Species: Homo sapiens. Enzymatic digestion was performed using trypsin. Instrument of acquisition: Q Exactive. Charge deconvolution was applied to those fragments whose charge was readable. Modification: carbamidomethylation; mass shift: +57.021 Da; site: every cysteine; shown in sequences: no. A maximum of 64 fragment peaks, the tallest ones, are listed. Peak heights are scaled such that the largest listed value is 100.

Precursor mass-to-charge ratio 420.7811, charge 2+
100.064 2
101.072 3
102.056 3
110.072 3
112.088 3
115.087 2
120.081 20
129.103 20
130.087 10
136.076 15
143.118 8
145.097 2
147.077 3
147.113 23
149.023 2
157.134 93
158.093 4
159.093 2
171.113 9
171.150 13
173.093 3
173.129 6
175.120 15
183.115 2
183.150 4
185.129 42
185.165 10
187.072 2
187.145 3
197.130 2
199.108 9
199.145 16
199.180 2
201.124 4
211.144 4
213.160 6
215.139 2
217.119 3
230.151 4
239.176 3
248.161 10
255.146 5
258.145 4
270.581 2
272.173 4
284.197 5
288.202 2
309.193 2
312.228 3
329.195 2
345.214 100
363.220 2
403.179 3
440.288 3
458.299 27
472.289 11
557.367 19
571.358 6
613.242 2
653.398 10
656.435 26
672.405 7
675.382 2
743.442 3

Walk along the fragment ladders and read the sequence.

Charge 2+ and m/z 420.7811 put the neutral mass of the precursor at 839.548 Da.

y ions read from the C-terminal end; the starting point is water plus a proton (19.018):
y1 147.113: +128.095 = K
y2 248.161: +101.048 = T
y3 345.214: +97.053 = P
y4 458.299: +113.085 = L/I
y5 557.367: +99.068 = V
y6 656.435: +99.068 = V
The last y ion falls 184.12 short of MH+, which corresponds to a gap that could be A + L/I

b series, reading in from the N-terminus, initial value a proton (1.007):
b2 185.129: +184.122 = a gap that could be A + L/I
b3 284.197: +99.068 = V

Sequence with mass gaps: <184.122>VVLPTK. Read L as L or I.

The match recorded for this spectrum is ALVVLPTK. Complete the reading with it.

AL weighs 184.121, for the gap of 184.122.
Its calculated mass is 839.548 Da, and the precursor gives 839.548.

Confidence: very high, 99%
Assigned peaks: y3 345.214, a2 157.134, b2 185.129, y4 458.299, y6 656.435, y1 147.113, y1-H2O 129.103, y5 557.367, int VV 199.145, int VV-CO 171.150, y1-NH3 130.087, y2 248.161, int LV-CO 185.165, int PT-CO 171.113, int PT 199.108, int LV 213.160, b3 284.197, int LP-CO 183.150, int LP 211.144, y2-H2O 230.151, int LVV 312.228, y4-H2O 440.288